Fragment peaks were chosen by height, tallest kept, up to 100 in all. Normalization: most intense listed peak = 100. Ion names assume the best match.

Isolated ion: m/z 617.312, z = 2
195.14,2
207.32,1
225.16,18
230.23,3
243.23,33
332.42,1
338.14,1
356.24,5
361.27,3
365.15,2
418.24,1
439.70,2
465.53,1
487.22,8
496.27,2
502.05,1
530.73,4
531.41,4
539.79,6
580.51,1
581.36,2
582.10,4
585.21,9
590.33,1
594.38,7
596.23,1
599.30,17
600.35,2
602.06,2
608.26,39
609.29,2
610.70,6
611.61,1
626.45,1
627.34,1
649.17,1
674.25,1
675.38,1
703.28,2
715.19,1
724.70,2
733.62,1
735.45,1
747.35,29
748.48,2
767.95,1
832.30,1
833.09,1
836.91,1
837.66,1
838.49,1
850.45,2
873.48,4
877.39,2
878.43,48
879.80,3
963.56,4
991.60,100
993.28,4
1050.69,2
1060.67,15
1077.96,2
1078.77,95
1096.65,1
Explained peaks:
mz,ion
243.23,y2 +SH
356.24,y3 +I
487.22,y4 +M
703.28,y6 +SE
873.48,y8 +GL
361.27,b1 +(tmt)-M
531.41,b3 +GL
747.35,b5 +SE
878.43,b6 +M
991.60,b7 +I
1078.77,b8 +S
225.16,y2-18
599.30,y5-17
1060.67,b8-18
963.56,a7
608.26,precursor-18^2+
748.48,b5 isotope
Assignment: (tmt)-MGLSEMISH [0.99]
Mods: a TMT 6/10/11-plex tag on the N-terminus
Molecular formula: C49[13C]4H89N12[15N]O16S2
Bond coverage: 6 of 8
Source protein: ERBB-3 BINDING PROTEIN 1 (PAPYR_8289, A0ABQ8UAZ9)
Protein positions: 367-375
Species: Paratrimastix pyriformis
Neutral mass: 1232.609 Da
Stretches of unproven order: G2-L3, S4-E5

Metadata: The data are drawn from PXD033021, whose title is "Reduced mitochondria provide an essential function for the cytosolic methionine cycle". The origin of the sample is Paratrimastix pyriformis. Experimental condition: material: cells; tmt channels: differential centrifugation subcellular fractions (LOPIT). Proteolytic enzyme: trypsin. Fragmentation: CID; instrument: Orbitrap Fusion. Fragment m/z values are accurate only to about 0.5.